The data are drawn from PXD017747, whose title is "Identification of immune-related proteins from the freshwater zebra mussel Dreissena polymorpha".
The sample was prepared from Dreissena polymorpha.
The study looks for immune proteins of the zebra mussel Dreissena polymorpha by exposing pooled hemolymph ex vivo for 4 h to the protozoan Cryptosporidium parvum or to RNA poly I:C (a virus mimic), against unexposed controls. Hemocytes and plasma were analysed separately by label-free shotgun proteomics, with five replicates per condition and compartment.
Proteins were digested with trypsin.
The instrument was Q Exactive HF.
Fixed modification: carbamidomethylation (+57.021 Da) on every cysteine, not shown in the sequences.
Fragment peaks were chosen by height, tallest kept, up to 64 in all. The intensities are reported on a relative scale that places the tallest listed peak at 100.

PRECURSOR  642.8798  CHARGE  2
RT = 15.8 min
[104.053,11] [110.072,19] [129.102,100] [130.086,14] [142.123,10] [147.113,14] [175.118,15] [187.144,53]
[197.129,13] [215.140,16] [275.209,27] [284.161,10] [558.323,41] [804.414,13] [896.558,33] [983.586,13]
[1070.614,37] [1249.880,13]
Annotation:
y_1-H2O 129.10
a_2 187.14
y_5 558.32
y_10 1070.61
y_8 896.56
y_2 275.21
b_2 215.14
y_1-NH3 130.09
y_1 147.11
b_2-H2O 197.13
y_9 983.59
b_3-H2O 284.16
Proposed peptide: LTSSPIKGPEKK
Probability: 0.99
Modifications: none; Theoretical neutral mass: 1283.7449 Da; Error: +0.1 ppm; Explained intensity: 82%; Source protein: Microtubule-associated protein futsch (DPMN_103399, A0A9D4H9P8); Taxon: Dreissena polymorpha; Precursor neutral mass: 1283.745 Da; Order not fixed by the main ion series: L1-T2, P5-K7, G8-E10